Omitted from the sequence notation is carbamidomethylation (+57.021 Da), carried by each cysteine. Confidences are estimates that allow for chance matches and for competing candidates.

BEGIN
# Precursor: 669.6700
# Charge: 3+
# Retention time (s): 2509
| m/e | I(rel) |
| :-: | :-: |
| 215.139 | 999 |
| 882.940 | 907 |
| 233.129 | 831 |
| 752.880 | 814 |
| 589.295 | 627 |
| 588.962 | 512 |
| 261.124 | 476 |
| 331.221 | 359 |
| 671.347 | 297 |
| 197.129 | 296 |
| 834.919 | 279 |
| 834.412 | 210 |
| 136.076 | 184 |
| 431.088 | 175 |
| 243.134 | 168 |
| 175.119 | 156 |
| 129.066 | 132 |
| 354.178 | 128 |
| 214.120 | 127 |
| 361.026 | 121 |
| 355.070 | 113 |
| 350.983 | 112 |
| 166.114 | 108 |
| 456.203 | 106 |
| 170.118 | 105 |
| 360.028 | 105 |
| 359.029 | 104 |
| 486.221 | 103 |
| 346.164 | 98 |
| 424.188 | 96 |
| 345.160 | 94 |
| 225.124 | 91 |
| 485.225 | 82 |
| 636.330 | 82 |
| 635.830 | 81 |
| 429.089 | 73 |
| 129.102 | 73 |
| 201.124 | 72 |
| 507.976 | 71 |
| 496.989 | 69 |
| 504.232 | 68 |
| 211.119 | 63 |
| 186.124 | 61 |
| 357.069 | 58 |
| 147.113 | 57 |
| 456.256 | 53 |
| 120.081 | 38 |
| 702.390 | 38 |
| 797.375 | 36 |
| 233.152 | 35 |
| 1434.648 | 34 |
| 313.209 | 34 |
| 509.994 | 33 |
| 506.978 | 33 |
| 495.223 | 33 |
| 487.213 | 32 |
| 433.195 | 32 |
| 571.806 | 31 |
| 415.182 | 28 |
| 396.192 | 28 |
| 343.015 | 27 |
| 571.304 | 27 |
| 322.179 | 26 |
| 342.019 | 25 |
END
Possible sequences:
1. EIPYYAEVVATNNPDRR: 0.99
Modified residues: none
Molecular formula: C88H135N25O29
Monoisotopic mass: 2005.9858 Da
Explained intensity: 70%
Bond coverage: 8 of 16
Annotated peaks: 136.076: immonium Y; 166.114: y2²⁺; 175.119: y1; 215.139: a2; 225.124: b2-H2O; 233.129: internal PY-CO; 243.134: b2; 261.124: internal PY; 313.209: y2-H2O; 322.179: b3-H2O; 331.221: y2; 424.188: internal PYY; 495.223: internal PYYA; 571.304: y10²⁺; 571.806: y10²⁺ 13C; 588.962: y15³⁺; 589.295: y15³⁺ 13C; 635.830: y11²⁺; 636.330: y11²⁺ 13C; 671.347: y12²⁺; 752.880: y13²⁺; 834.412: y14²⁺; 834.919: y14²⁺ 13C; 882.940: y15²⁺

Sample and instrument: Organism: Homo sapiens. The spectra were recorded with HCD fragmentation.